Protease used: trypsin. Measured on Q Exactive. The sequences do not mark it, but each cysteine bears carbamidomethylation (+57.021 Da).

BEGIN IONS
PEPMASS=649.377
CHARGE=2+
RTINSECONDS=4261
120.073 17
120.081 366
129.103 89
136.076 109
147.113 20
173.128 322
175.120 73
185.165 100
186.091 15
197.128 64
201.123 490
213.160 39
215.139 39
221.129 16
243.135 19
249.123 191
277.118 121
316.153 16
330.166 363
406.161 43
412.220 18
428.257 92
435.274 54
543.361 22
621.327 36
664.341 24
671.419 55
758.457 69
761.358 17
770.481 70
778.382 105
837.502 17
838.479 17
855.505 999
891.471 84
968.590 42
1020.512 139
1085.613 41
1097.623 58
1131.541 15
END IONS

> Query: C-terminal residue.
Arginine, i.e. R.

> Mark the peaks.
175.120 = y(1) +R, 543.361 = y(5), 671.419 = y(7) +GA, 758.457 = y(8) +S, 855.505 = y(9) +P, 428.257 = y(9)(2+), 968.590 = y(10) +I, 1097.623 = y(11) +E, 201.123 = b(2) +SL, 330.166 = b(3) +E, 837.502 = y(9)-H2O, 838.479 = y(9)-NH3, 173.128 = a(2), 185.165 = VI-CO internal, 213.160 = VI internal, 215.139 = LE-CO internal, 243.135 = LE internal, 412.220 = PSGAV internal

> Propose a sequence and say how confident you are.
{"SLEIPSGAVIVGR": 0.99}
Probably co-isolated: FEELNNDLFR [z=2] - 277.118 = b(2), 406.161 = b(3), 435.274 = y(3), 664.341 = y(5), 778.382 = y(6), 891.471 = y(7), 1020.512 = y(8)